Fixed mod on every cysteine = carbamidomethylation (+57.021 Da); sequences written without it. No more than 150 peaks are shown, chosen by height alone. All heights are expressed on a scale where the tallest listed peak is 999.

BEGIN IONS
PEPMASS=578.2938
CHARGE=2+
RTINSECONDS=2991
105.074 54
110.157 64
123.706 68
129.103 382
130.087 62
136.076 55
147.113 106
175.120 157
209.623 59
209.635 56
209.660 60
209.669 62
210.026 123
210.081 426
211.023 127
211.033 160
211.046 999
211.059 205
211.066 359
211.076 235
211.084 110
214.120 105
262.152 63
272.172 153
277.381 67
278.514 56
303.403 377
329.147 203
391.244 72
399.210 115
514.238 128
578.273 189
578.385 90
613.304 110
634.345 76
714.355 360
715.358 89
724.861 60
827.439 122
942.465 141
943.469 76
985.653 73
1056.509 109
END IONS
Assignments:
175.120: y(1) +R
262.152: y(2) +S
399.210: y(3) +H
514.238: y(4) +D
613.304: y(5) +V
714.355: y(6) +T
827.439: y(7) +L
942.465: y(8) +D
1056.509: y(9) +N
214.120: b(2) +VN
329.147: b(3) +D
715.358: y(6) isotope
943.469: y(8) isotope
Matches:
- VNDLTVDHSR, probability 99%
Mods: none
Formula: C47H78N16O18
Explained intensity: 26%
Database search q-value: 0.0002
Organism: Drosophila melanogaster
Order not shown by the fragments: none

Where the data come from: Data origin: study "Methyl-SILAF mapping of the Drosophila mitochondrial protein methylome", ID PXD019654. Species: Drosophila melanogaster. The peptides come from proteins digested with trypsin. Peptide fragmentation: HCD.